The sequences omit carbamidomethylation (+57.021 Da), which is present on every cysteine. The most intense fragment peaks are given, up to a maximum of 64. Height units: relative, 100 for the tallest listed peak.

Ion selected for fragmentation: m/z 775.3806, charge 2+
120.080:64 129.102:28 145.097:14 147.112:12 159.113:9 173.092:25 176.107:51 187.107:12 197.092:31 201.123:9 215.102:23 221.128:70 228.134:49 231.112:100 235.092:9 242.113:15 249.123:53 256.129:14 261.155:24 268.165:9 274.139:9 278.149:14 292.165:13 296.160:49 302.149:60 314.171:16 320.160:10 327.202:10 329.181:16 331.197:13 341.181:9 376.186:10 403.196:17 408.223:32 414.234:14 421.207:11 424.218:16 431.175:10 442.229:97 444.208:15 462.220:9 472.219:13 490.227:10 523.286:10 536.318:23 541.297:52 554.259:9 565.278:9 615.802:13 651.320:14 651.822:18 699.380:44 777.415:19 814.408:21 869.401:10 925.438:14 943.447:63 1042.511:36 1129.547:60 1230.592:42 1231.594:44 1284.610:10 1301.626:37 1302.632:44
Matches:
#1 FTATSVEDYKFNK	0.99
PTMs: none
Molecular formula: C71H104N16O23
Explained intensity: 65%
Bond coverage: 11 of 12
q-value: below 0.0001
Observed mass: 1548.747 Da
Interpreted peaks: b_2-H2O (231.11), a_2 (221.13), imm F (120.08), y_7 (943.45), b_3-H2O (302.15), y_9 (1129.55), b_2 (249.12), y_10 isotope (1231.59), y_5 (699.38), y_11 isotope (1302.63), y_10 (1230.59), y_11 (1301.63), y_8 (1042.51), y_3 (408.22), y_1-H2O (129.10), int TA (173.09), y_2 (261.16), y_4 (536.32), y_6 (814.41), y_11++ isotope (651.82), b_4-H2O (403.20), y_7-H2O (925.44), int TAT-H2O (256.13), y_11++ (651.32), int TA-CO (145.10), y_10++ (615.80), a_3 (292.17), int SV (187.11), y_1 (147.11), b_4 (421.21), b_5-H2O (490.23), y_11-NH3 (1284.61), int SVED (431.18), b_3 (320.16), int TAT (274.14), int SV-CO (159.11), y_9++ (565.28), int DYKF (554.26)

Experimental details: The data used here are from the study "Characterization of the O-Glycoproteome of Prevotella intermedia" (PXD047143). The sample is from Prevotella intermedia ATCC 25611 = DSM 20706. Conditions of this sample: strain: ATCC 25611. Cleaved with trypsin. The instrument was Orbitrap Fusion Lumos.